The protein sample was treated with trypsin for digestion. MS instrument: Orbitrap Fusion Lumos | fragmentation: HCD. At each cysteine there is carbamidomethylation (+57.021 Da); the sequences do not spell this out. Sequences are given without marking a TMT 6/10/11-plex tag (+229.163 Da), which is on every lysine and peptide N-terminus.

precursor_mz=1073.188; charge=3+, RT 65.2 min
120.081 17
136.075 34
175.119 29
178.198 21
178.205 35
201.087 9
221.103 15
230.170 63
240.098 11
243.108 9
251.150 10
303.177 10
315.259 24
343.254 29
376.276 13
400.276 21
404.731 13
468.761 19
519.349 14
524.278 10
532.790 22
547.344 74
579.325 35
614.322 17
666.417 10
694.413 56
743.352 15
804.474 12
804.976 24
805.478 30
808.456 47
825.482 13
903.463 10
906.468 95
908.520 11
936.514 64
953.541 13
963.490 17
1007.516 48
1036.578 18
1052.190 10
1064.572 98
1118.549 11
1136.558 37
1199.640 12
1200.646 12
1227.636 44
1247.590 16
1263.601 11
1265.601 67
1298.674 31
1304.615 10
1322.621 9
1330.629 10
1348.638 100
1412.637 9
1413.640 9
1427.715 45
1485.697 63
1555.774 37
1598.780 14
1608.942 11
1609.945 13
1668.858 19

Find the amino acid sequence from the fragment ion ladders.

Taking the precursor at m/z 1073.188 with its charge of 3+, we get a neutral mass of 3216.542 Da.

y fragments, read from the C-terminus, starting with one water and one proton (19.018):
y1 175.119: +156.101 = R
y2 303.177: +128.058 = Q
y4 579.325: +276.148 = a mass that would fit L/I + Y
y? 906.468: +327.143 = a gap that this step does not resolve
y? 1007.516: +101.048 = T
y? 1136.558: +129.042 = E
y? 1265.601: +129.043 = E
y? 1412.637: +147.036 = M(+15.99)
The gap from the last y ion to the whole peptide (MH+) is 1804.91, which corresponds to a gap that this step does not resolve

For the b series, read from the N-terminus and start from a proton (1.007):
b1 343.254: +342.247 = L/I with the terminal +229.16
b2 400.276: +57.022 = G
b3 547.344: +147.068 = F
b4 694.413: +147.069 = F
b5 808.456: +114.043 = N
b6 936.514: +128.058 = Q
b7 1064.572: +128.058 = Q
b8 1227.636: +163.064 = Y
b9 1298.674: +71.038 = A
b10 1427.715: +129.041 = E
b11 1555.774: +128.059 = Q
b12 1668.858: +113.084 = L/I

Joining the ladders at b 1668.858 and y 1412.637: 137.06 = H

Combined: LGFFNQQYAEQLHM[+15.9949]EET(327.143 Da)(276.148 Da)QR. These steps give only the mass of each gap. Leu and Ile weigh the same, so both are written L.

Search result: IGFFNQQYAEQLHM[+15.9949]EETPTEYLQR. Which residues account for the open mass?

The gap of 327.143 is PTE, calculated 327.143.
The gap of 276.148 is YL, calculated 276.147.
Its calculated mass is 3216.539 Da, and the precursor gives 3216.542.

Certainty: very strong, 99%
Ion assignments: imm(F) 120.081, imm(Y) 136.075, y1 175.119, int. AE 201.087, tag ion 230.170, int. NQ 243.108, int. LH 251.150, y2 303.177, a1 315.259, b1 343.254, b2 400.276, a3 519.349, b3 547.344, y4 579.325, a4 666.417, b4 694.413, b5 808.456, b13^2 903.463, y7 906.468, a6 908.520, b6 936.514, y8 1007.516, a7 1036.578, b7 1064.572, y9-H2O 1118.549, y9 1136.558, a8 1199.640, a8 M+1 1200.646, b8 1227.636, y10-H2O 1247.590, y10 1265.601, b9 1298.674, y11-CH4SO 1348.638, y11 1412.637, y11 M+1 1413.640, b10 1427.715, y12-CH4SO 1485.697, b11 1555.774, y13-CH4SO 1598.780, b12 1668.858